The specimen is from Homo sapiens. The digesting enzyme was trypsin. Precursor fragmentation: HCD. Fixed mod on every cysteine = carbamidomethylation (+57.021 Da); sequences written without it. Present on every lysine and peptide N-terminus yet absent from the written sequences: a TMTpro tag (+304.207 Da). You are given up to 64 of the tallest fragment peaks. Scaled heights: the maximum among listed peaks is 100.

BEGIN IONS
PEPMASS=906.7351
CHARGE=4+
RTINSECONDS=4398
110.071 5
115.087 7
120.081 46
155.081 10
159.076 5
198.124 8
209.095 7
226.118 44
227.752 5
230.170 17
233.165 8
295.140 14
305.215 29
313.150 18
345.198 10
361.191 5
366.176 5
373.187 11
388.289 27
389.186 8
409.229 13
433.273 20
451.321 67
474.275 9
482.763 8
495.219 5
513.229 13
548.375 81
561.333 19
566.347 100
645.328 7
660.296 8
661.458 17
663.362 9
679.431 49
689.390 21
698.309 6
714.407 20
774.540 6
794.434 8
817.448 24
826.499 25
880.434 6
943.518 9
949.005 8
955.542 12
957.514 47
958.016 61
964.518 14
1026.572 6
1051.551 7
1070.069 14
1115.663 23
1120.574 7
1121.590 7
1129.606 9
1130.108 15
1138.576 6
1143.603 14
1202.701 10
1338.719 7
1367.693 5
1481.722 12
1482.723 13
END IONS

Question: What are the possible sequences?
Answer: {"QQQQFSSLDDKPQFPGASAEFIDK": 0.99}

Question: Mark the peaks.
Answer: 120.081 F immonium; 155.081 int(PG); 159.076 int(AS); 198.124 int(PQ-CO); 226.118 int(PQ); 305.215 cleaved tag; 313.150 int(PGAS); 373.187 int(PQF); 433.273 b_1; 451.321 y_1; 513.229 int(PGASAE); 561.333 b_2; 566.347 y_2; 663.362 int(DDK); 679.431 y_3; 689.390 b_3; 817.448 b_4; 826.499 y_4; 949.005 b_11-NH3^2; 955.542 y_5; 957.514 b_11^2; 958.016 b_11^2 isotope; 964.518 b_5; 1026.572 y_6; 1051.551 b_6; 1070.069 b_13^2; 1120.574 b_7-H2O; 1138.576 b_7; 1143.603 b_14^2; 1338.719 y_10; 1481.722 b_10; 1482.723 b_10 isotope

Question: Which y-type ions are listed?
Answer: y1, y2, y3, y4, y5, y6 and y10.

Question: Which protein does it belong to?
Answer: 2-oxoisovalerate dehydrogenase subunit alpha, mitochondrial (BCKDHA, P12694), residues 41 to 64.